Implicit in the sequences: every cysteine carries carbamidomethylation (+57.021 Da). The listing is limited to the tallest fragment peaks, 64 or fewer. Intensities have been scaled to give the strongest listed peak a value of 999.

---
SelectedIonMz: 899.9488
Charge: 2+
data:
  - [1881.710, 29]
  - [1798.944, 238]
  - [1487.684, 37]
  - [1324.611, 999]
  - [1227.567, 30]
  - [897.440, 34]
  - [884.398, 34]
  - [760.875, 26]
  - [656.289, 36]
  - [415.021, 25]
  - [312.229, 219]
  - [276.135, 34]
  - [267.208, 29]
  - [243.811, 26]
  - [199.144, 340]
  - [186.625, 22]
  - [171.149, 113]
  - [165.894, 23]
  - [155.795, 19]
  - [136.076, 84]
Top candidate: VVLYPSDENLIDYMK
ID confidence: 90%
Molecular formula: C82H127N17O26S; Calculated monoisotopic mass: 1797.8859 Da; Error: -1.6 ppm; Share of listed intensity explained: 77%; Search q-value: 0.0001; Protein match: tRNA(His) guanylyltransferase (LOC113493474, A0A7E5VG56); Residues: 150-164; Observed mass: 1797.883 Da; Residues whose order the peaks leave open: S6-K15
Marked peaks: 1324.611: y11, 199.144: b2, 312.229: b3, 171.149: a2, 136.076: imm Y, 1487.684: y12, 656.289: internal PSDENL, 1227.567: y10

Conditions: The study's record names Spodoptera frugiperda and Trichoplusia ni. The sample: strain: High Five; material: cells; extract: tryptic peptides, high pH reversed-phase prefractionated; method: MaxQuant Andromeda peak list, HCD FTMS. Digestion protease: trypsin. Note that fragments of known charge are reported as if singly charged.